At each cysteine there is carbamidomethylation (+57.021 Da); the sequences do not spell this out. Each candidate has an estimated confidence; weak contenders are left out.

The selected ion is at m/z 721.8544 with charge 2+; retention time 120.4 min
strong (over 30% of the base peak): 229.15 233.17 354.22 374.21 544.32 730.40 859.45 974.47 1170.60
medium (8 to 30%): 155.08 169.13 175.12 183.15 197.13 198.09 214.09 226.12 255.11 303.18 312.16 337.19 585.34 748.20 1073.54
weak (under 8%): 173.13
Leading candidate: GGTGPVDEWGIAGAR [0.99]
Modifications: none | Chemical formula: C62H95N19O21 | Calculated mass: 1441.6950 Da | Error: -0.5 ppm | Bonds covered: 9 of 14 | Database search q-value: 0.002 | Neutral mass: 1441.694 Da | Order taken from the database: G1-G4, G10-I11, G13-A14
Annotated peaks:
  974.47 y9
  544.32 y6
  1170.60 y11
  730.40 y7
  374.21 y4
  859.45 y8
  169.13 internal PV-CO
  155.08 internal GP
  175.12 y1
  1073.54 y10
  198.09 b3-H2O
  255.11 b4-H2O
  312.16 internal PVD
  197.13 internal PV
  303.18 y3

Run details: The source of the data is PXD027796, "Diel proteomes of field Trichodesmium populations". Recorded for this sample: organism: Trichodesmium; material: colonies of mixed morphology; setting: open ocean surface, subtropical Atlantic; extract: SDS protein extract, tryptic digest. Enzyme used for proteolysis: trypsin. The instrument used was Q Exactive HF.